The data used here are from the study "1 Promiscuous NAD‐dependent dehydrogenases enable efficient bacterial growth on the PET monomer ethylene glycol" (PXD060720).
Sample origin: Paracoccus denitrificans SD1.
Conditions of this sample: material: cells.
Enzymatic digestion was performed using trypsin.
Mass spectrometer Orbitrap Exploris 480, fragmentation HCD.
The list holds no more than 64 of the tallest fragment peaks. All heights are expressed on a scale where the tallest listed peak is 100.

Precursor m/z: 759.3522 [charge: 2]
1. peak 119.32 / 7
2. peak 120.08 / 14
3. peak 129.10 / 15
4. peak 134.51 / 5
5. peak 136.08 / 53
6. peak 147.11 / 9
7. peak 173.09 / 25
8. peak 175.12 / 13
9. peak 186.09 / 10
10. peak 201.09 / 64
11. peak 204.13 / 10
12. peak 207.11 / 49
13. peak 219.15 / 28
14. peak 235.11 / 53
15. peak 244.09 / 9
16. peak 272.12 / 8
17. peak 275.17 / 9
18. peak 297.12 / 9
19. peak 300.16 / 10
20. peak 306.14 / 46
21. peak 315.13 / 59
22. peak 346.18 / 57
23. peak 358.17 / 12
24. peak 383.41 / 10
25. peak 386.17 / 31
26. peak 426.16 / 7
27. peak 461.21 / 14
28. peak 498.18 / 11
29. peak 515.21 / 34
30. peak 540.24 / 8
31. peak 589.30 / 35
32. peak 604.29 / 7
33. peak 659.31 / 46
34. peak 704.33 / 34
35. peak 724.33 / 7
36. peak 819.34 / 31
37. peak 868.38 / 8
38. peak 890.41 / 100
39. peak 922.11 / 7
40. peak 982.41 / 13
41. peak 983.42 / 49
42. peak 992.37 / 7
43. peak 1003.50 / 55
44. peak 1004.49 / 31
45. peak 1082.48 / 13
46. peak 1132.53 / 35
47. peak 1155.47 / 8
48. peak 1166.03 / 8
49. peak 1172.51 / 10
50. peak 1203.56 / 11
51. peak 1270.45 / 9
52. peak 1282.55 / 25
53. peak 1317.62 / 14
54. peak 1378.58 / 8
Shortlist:
- AENAEIWDKDGNR, 0.99
Molecular formula: C63H96N20O24 | Error: -0.5 ppm | Matched intensity: 55% | Bond coverage: 10 of 12 | From protein: 4-aminobutyrate aminotransferase apoenzyme (Pden_2338, A1B4I5) | Species: Paracoccus denitrificans | Neutral mass: 1516.690 Da
Identified fragments:
m/z 890.41: y7
m/z 201.09: b2
m/z 315.13: b3
m/z 346.18: y3
m/z 1003.50: y8
m/z 659.31: y11(2+)
m/z 1132.53: y9
m/z 589.30: y5
m/z 515.21: b5
m/z 704.33: y6
m/z 386.17: b4
m/z 173.09: a2
m/z 461.21: y4
m/z 1317.62: y11
m/z 175.12: y1
m/z 358.17: a4
m/z 498.18: b5-NH3
m/z 1203.56: y10
m/z 186.09: internal-NA
m/z 1172.51: b10
m/z 244.09: internal-EN
m/z 297.12: b3-H2O